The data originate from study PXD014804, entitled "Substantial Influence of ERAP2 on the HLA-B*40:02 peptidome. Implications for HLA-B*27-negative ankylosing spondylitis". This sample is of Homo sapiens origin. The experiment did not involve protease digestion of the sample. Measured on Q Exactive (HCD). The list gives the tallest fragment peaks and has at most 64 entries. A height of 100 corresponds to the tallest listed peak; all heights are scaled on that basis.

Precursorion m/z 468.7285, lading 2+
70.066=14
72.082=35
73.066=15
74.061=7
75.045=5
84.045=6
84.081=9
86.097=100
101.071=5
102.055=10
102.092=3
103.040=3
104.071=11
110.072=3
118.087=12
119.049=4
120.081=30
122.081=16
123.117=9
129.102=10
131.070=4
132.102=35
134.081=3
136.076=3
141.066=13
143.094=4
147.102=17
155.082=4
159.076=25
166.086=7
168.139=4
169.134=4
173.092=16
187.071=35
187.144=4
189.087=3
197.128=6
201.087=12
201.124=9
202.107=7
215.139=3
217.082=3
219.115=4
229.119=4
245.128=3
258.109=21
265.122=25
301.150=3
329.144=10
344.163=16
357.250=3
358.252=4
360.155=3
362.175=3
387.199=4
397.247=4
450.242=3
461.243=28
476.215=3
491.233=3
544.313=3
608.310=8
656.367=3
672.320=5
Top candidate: GEAAFPVM(ox)V
Estimated confidence: high
Monoisotopic mass: 935.4423 Da
Precursor error: +0.2 ppm
Bonds covered: 6 of 8
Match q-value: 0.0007
Protein: TRPM8 channel-associated factor 2 (TCAF2, A6NFQ2)
Protein's organism: Homo sapiens
Observed mass: 935.442 Da
Order taken from the database: G1-E2, P6-V7
Labelled peaks: y1 at 118.087; y2 at 265.122; y4 at 461.243; y5 at 608.310; b2 at 187.071; b3 at 258.109; b4 at 329.144; b5 at 476.215; y2-CH4SO at 201.124; y4-CH4SO at 397.247; y5-CH4SO at 544.313; a2 at 159.076; a4 at 301.150; internal PVM(ox) at 344.163; internal FPVM(ox) at 491.233; imm. P at 70.066; imm. V at 72.082; imm. E-H2O at 84.045; imm. E at 102.055; imm. F at 120.081